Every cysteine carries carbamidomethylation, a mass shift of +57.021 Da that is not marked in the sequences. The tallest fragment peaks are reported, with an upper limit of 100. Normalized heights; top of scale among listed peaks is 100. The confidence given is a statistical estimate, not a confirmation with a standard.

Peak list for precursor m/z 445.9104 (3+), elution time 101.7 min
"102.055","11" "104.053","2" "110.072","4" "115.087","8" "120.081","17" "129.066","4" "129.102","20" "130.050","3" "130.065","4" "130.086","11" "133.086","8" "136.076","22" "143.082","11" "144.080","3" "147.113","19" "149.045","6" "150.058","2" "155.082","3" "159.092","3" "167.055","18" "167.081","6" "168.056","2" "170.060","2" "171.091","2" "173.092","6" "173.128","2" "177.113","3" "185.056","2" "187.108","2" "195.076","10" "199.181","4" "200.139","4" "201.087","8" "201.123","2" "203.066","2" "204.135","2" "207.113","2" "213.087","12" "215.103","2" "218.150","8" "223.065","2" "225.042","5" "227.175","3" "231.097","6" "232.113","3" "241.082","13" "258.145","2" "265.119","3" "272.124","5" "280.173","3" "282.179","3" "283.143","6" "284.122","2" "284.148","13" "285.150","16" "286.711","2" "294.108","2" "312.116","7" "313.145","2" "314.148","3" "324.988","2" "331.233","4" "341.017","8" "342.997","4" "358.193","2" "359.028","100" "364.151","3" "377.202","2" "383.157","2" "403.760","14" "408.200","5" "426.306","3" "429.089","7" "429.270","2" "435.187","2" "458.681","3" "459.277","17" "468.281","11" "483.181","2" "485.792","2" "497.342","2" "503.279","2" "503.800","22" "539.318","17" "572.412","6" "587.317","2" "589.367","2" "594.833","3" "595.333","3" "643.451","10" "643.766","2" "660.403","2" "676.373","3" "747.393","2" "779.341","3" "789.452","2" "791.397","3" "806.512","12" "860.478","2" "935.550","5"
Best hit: EEAAEYAKLLAK (firm, 99%)
Modifications: none
Chemical formula: C60H98N14O20
Theoretical neutral mass: 1334.7082 Da
Cleavages seen: 9 of 11
Order taken from the database: K8-L9
Ion assignments: a1+ 102.055, y1-H2O+ 129.102, y1-NH3+ 130.086, imm Y 136.076, y1+ 147.113, y2-H2O+ 200.139, y2-NH3+ 201.123, y2+ 218.150, a2+ 231.097, b2-H2O+ 241.082, internal EAA 272.124, y5++ 286.711, b3-H2O+ 312.116, y3+ 331.233, internal AEY 364.151, b4-H2O+ 383.157, y7++ 403.760, y4-H2O+ 426.306, internal AAEY 435.187, y8-H2O++ 459.277, y8++ 468.281, y9++ 503.800, y10++ 539.318, y5+ 572.412, y11-H2O++ 594.833, y11-H2O++ 13C 595.333, y6+ 643.451, y7+ 806.512, y8+ 935.550

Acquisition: Species sampled: Homo sapiens. Conditions of this sample: material: colorectal tissue, microdissected cells (FFPE); clinical group: adenoma. The enzyme used for digestion was trypsin. Dissociation method: HCD.